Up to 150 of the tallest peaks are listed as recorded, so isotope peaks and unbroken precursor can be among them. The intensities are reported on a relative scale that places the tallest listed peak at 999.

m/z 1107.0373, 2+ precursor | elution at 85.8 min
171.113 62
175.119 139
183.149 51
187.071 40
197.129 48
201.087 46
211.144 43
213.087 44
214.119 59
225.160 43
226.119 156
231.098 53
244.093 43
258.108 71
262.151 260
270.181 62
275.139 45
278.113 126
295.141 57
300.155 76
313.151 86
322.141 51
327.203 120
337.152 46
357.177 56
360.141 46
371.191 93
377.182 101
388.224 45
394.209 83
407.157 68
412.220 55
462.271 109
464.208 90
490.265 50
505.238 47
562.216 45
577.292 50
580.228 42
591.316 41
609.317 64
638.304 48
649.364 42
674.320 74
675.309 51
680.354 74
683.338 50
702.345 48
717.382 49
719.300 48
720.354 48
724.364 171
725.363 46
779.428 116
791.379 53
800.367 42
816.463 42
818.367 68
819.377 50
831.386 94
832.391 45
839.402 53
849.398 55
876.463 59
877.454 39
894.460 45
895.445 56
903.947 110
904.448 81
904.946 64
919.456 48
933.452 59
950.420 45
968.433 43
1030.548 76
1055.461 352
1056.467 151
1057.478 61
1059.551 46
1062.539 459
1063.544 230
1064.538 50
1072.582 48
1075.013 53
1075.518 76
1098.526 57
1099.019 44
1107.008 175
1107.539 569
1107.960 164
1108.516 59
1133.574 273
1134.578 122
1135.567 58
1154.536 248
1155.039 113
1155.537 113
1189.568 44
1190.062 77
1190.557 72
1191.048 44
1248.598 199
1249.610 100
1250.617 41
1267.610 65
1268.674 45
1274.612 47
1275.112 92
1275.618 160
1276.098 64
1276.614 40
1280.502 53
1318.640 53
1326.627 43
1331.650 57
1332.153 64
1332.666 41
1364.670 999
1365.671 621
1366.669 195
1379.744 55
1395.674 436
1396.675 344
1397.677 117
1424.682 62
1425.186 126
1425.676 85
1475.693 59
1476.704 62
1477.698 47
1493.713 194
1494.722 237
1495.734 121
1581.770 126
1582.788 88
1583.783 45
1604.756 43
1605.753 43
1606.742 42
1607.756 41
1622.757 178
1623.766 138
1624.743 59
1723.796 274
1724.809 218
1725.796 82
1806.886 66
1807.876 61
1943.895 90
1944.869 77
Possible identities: {"GVIGYTEEPLVS(fo)TDFISDSR": "60%", "GVIGYTEEPLVST(fo)DFISDSR": "30%"}
Too few site-determining ions to place the modification firmly.
Protein match: Glyceraldehyde-3-phosphate dehydrogenase (GAP, D7FSU9) | Location: 315-334 | Species: Ectocarpus siliculosus | Observed mass: 2212.060 Da
Peak labels for the leading candidate: 171.11 -> internal IG, 175.12 -> y1, 183.15 -> internal PL-CO, 211.14 -> internal PL, 213.09 -> internal TE-H2O, 231.10 -> internal TE, 262.15 -> y2, 270.18 -> b3, 322.14 -> internal GYT, 327.20 -> b4, 360.14 -> internal TEE, 377.18 -> y3, 462.27 -> a5, 464.21 -> y4, 490.27 -> b5, 577.29 -> y5, 591.32 -> b6, 674.32 -> y12-NH3++, 702.35 -> b7-H2O, 720.35 -> b7, 724.36 -> y6, 725.36 -> y6 13C, 831.39 -> b8-H2O, 832.39 -> b8-H2O 13C, 839.40 -> y7, 849.40 -> b8, 1055.46 -> y9, 1056.47 -> y9 13C, 1057.48 -> y9 13C2, 1059.55 -> b10, 1098.53 -> precursor-NH3++, 1099.02 -> precursor-NH3++ 13C, 1154.54 -> y10, 1155.54 -> y10 13C, 1267.61 -> y11, 1364.67 -> y12, 1365.67 -> y12 13C, 1366.67 -> y12 13C2, 1475.69 -> y13-H2O, 1476.70 -> y13-NH3, 1477.70 -> y13-NH3 13C, 1493.71 -> y13, 1494.72 -> y13 13C, 1495.73 -> y13 13C2, 1604.76 -> y14-H2O, 1605.75 -> y14-H2O 13C, 1622.76 -> y14, 1623.77 -> y14 13C, 1723.80 -> y15, 1724.81 -> y15 13C, 1943.90 -> y17

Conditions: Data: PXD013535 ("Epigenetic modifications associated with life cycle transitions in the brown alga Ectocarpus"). The material is from Ectocarpus siliculosus. Conditions of this sample: strain: Ec32; material: histones from isolated nuclei; extract: acid-extracted histones, SDS-PAGE gel band, protease digest. Protease for the digest: trypsin. Recorded with HCD fragmentation (instrument: Q Exactive HF-X).